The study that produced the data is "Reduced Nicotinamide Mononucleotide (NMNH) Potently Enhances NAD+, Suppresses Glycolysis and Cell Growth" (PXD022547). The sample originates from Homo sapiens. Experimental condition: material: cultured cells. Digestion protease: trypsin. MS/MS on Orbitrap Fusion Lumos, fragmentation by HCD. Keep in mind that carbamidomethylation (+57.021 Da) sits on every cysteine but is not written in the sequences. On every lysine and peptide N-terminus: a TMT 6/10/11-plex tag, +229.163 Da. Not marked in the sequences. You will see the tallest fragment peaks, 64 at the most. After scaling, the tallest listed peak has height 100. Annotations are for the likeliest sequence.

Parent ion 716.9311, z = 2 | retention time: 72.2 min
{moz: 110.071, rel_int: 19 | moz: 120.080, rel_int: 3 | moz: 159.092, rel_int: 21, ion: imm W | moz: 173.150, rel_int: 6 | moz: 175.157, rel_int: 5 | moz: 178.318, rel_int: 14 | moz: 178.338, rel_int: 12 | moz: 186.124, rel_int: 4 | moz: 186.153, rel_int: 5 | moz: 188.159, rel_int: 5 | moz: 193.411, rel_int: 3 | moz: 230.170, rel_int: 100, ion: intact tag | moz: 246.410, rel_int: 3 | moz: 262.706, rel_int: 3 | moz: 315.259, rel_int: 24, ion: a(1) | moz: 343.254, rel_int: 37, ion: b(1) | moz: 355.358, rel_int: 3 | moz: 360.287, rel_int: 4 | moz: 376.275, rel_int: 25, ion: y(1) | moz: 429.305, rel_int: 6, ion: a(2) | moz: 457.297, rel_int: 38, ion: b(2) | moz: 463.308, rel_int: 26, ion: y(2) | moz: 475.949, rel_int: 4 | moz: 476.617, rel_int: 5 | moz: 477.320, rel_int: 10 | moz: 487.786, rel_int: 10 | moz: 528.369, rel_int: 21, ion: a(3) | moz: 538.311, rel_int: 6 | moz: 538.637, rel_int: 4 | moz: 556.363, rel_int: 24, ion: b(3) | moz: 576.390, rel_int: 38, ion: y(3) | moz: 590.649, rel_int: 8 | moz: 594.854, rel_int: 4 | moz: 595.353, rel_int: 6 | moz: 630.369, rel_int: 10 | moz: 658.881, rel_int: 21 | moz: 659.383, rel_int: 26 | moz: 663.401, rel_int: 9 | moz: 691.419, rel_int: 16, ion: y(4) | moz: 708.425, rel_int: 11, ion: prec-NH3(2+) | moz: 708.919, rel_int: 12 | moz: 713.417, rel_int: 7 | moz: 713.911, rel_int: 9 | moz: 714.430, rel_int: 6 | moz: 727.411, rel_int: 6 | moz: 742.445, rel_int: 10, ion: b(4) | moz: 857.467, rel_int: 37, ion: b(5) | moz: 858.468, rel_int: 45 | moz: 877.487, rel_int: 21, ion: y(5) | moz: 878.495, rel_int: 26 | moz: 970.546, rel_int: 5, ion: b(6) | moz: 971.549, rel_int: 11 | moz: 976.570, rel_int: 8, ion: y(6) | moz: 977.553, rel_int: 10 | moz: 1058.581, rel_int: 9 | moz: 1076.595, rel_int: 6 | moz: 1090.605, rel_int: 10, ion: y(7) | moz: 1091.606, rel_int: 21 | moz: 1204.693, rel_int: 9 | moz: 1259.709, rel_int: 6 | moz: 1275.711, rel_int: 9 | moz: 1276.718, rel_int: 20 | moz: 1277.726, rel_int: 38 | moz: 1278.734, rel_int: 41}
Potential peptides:
1. LNVWDLSK | very strong
Molecular formula: C61[13C]8H111N13[15N]2O17; Precursor error: -1.0 ppm; Bonds covered: 7 of 7; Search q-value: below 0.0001; Neutral mass: 1431.848 Da